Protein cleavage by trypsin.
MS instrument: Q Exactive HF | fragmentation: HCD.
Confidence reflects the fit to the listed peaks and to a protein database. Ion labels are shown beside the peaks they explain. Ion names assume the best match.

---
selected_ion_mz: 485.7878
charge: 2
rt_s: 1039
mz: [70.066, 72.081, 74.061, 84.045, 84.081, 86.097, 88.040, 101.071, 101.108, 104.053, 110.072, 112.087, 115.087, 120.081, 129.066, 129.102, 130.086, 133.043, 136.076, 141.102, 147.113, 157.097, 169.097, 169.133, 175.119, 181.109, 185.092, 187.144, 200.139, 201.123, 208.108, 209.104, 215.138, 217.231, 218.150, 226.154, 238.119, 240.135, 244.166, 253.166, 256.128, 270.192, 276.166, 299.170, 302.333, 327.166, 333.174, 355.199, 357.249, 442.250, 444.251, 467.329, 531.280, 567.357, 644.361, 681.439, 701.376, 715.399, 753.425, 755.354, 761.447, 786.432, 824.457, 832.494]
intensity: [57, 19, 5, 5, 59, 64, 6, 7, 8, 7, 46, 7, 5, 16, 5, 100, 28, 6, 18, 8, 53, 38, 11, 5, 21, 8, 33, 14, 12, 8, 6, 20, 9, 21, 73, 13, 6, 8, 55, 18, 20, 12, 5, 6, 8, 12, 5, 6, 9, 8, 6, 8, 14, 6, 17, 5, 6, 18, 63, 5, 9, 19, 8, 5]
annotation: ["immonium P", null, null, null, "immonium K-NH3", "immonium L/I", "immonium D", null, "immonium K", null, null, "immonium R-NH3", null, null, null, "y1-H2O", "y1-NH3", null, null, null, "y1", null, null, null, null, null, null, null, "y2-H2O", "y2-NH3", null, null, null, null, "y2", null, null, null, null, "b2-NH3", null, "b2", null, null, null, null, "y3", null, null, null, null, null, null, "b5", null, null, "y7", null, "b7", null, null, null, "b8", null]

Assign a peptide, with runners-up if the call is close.
LRPSLADAK, 99%
Looks chimeric with: SPAALSAEPK [z=2] - 185.092: b2 | 244.166: y2 | 256.128: b3 | 327.166: b4 | 644.361: y6 | 715.399: y7 | 786.432: y8